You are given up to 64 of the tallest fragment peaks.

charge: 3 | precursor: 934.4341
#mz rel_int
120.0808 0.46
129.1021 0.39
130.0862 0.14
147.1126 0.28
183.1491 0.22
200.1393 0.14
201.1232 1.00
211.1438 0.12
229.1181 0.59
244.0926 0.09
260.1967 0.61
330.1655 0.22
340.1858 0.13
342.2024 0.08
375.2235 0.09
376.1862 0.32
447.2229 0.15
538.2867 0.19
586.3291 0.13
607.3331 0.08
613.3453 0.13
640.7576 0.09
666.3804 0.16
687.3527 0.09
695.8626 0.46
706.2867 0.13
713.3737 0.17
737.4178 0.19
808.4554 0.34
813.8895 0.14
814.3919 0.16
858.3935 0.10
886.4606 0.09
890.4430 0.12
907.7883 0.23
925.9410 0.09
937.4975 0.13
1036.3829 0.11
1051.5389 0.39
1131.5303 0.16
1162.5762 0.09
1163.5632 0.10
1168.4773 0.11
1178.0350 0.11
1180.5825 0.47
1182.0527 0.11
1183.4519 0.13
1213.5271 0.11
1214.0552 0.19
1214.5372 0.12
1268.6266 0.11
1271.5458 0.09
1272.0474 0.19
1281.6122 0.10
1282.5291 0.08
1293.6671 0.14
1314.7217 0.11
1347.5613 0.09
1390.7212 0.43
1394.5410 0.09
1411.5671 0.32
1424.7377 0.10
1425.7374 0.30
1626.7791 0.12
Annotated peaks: 147.11 -> y(1); 260.20 -> y(2); 375.22 -> y(3); 538.29 -> y(4); 666.38 -> y(5); 737.42 -> y(6); 808.46 -> y(7); 937.50 -> y(8); 1051.54 -> y(9); 1180.58 -> y(10); 1293.67 -> y(11); 1390.72 -> y(12); 695.86 -> y(12)(2+); 1178.04 -> y(20)(2+); 858.39 -> y(22)(3+); 229.12 -> b(2); 376.19 -> b(3); 447.22 -> b(4); 1168.48 -> b(10); 1282.53 -> b(11); 1411.57 -> b(12); 706.29 -> b(12)(2+); 1271.55 -> b(22)(2+); 129.10 -> y(1)-18; 130.09 -> y(1)-17; 1162.58 -> y(10)-18; 1163.56 -> y(10)-17; 687.35 -> y(12)-17(2+); 1347.56 -> b(12)-64; 1394.54 -> b(12)-17; 201.12 -> a(2); 183.15 -> int(PI-28); 200.14 -> int(AK); 211.14 -> int(PI); 244.09 -> int(EN); 340.19 -> int(EPI); 120.08 -> imm F; 1272.05 -> b(22)(2+) iso1
Rank 1: DIFAM[Oxidation]DDKSENEPIENEAAKYDLK
ID confidence: confident, 99%
Formula: C120H185N29O46S; Precursor error: +2.0 ppm; Share of listed intensity explained: 73%; From protein: Succinate--CoA ligase [GDP-forming] subunit beta, mitochondrial (SUCLG2, Q96I99); Organism: Homo sapiens

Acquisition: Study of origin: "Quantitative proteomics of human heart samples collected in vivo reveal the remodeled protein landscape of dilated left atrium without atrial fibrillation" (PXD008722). Organism: Homo sapiens. Experimental condition: material: right atrium biopsy; clinical group: mitral valve regurgitation; fraction: 9. The proteins were cleaved with trypsin. MS/MS on Q Exactive, fragmentation by HCD.